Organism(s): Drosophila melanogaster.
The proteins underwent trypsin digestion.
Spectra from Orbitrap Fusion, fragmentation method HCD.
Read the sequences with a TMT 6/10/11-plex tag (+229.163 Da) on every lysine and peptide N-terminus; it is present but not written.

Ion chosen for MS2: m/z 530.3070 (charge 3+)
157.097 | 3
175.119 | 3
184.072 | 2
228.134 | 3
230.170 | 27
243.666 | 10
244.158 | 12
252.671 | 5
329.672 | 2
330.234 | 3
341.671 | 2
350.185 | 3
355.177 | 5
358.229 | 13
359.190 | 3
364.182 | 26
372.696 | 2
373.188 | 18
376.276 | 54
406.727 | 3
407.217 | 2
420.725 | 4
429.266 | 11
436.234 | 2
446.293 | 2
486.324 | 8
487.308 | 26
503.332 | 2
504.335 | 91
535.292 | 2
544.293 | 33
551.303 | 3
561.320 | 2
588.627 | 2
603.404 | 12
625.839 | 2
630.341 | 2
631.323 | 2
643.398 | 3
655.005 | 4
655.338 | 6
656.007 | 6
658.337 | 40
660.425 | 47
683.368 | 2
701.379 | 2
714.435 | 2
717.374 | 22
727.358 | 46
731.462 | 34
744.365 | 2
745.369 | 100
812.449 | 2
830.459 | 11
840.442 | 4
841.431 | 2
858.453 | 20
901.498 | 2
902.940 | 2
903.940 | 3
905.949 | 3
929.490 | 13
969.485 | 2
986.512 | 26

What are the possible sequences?
QADNSLAGVQK (confidence 99%)

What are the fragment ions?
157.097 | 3 int. GV
175.119 | 3 n/a
184.072 | 2 n/a
228.134 | 3 int. VQ
230.170 | 27 whole tag
243.666 | 10 n/a
244.158 | 12 y2-NH3 2+
252.671 | 5 y2 2+
329.672 | 2 n/a
330.234 | 3 a1
341.671 | 2 n/a
350.185 | 3 n/a
355.177 | 5 n/a
358.229 | 13 b1
359.190 | 3 n/a
364.182 | 26 n/a
372.696 | 2 n/a
373.188 | 18 n/a
376.276 | 54 y1
406.727 | 3 n/a
407.217 | 2 n/a
420.725 | 4 n/a
429.266 | 11 b2
436.234 | 2 n/a
446.293 | 2 n/a
486.324 | 8 y2-H2O
487.308 | 26 y2-NH3
503.332 | 2 n/a
504.335 | 91 y2
535.292 | 2 n/a
544.293 | 33 b3
551.303 | 3 n/a
561.320 | 2 n/a
588.627 | 2 n/a
603.404 | 12 y3
625.839 | 2 n/a
630.341 | 2 a4
631.323 | 2 n/a
643.398 | 3 y4-NH3
655.005 | 4 n/a
655.338 | 6 n/a
656.007 | 6 n/a
658.337 | 40 b4
660.425 | 47 y4
683.368 | 2 n/a
701.379 | 2 n/a
714.435 | 2 y5-NH3
717.374 | 22 a5
727.358 | 46 b5-H2O
731.462 | 34 y5
744.365 | 2 n/a
745.369 | 100 b5
812.449 | 2 n/a
830.459 | 11 a6
840.442 | 4 b6-H2O
841.431 | 2 b6-NH3
858.453 | 20 b6
901.498 | 2 a7
902.940 | 2 n/a
903.940 | 3 n/a
905.949 | 3 n/a
929.490 | 13 b7
969.485 | 2 b8-NH3
986.512 | 26 b8

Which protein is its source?
Alpha-actinin, sarcomeric (Actn, P18091), residues 333 to 343.

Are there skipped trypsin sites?
Zero missed sites.

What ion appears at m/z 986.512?
m/z 986.512 is labelled b8, which refers to the first 8 residues (QADNSLAG), charge 1+.

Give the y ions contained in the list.
y1, y2, y3, y4 and y5.